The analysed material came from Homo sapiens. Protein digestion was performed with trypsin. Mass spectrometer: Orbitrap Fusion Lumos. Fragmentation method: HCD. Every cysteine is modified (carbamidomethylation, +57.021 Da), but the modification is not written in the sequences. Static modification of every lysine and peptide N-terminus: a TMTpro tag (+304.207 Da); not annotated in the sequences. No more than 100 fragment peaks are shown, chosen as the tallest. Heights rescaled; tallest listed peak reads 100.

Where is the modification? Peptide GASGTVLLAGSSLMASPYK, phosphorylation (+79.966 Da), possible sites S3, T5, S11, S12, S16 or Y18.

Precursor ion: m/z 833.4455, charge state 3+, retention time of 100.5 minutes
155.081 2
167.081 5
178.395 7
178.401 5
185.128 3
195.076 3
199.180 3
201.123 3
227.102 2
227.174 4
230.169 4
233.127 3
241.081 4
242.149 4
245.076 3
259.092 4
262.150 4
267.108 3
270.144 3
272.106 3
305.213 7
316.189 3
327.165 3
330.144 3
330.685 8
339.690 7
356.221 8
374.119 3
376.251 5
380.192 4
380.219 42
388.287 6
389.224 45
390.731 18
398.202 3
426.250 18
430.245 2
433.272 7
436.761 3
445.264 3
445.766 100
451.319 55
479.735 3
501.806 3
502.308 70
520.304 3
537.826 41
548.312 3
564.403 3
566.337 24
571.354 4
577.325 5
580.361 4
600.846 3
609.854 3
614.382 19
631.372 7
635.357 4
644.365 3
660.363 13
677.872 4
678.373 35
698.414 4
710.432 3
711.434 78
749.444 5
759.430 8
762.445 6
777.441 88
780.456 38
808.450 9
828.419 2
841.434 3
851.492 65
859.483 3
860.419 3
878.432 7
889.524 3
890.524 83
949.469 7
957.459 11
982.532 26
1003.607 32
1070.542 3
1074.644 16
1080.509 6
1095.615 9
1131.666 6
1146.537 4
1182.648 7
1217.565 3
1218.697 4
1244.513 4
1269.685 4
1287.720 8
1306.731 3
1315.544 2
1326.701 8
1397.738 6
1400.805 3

On the basis of y3^2 at 356.221, y2 at 614.382 and y3 at 711.434, the site that fits is S16, not Y18. The observation of y4 at 878.432, y5 at 949.469 and y6 at 1080.509 is consistent with S16 and inconsistent with S12. Evidence: y4 at 878.432, y5 at 949.469 and y6 at 1080.509. Fits S16. Does not fit S11. Modified at S16: GASGTVLLAGSSLMAS[Phospho]PYK.

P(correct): 0.99
Peak labels: 185.128 -> int. LA, 199.180 -> int. LL-CO, 201.123 -> int. TV, 227.174 -> int. LL, 242.149 -> int. LAG, 305.213 -> cleaved tag, 356.221 -> y3^2, 390.731 -> y4-H3PO4^2, 426.250 -> y5-H3PO4^2, 433.272 -> b2, 451.319 -> y1, 520.304 -> b3, 548.312 -> y7-H3PO4^2, 577.325 -> b4, 614.382 -> y2, 660.363 -> b5-H2O, 678.373 -> b5, 711.434 -> y3, 749.444 -> a6, 759.430 -> b6-H2O, 777.441 -> b6, 780.456 -> y4-H3PO4, 851.492 -> y5-H3PO4, 860.419 -> y4-H2O, 878.432 -> y4, 890.524 -> b7, 949.469 -> y5, 982.532 -> y6-H3PO4, 1003.607 -> b8, 1074.644 -> b9, 1080.509 -> y6, 1095.615 -> y7-H3PO4, 1131.666 -> b10, 1182.648 -> y8-H3PO4, 1218.697 -> b11, 1269.685 -> y9-H3PO4, 1287.720 -> b12-H2O, 1326.701 -> y10-H3PO4, 1397.738 -> y11-H3PO4, 1400.805 -> b13-H2O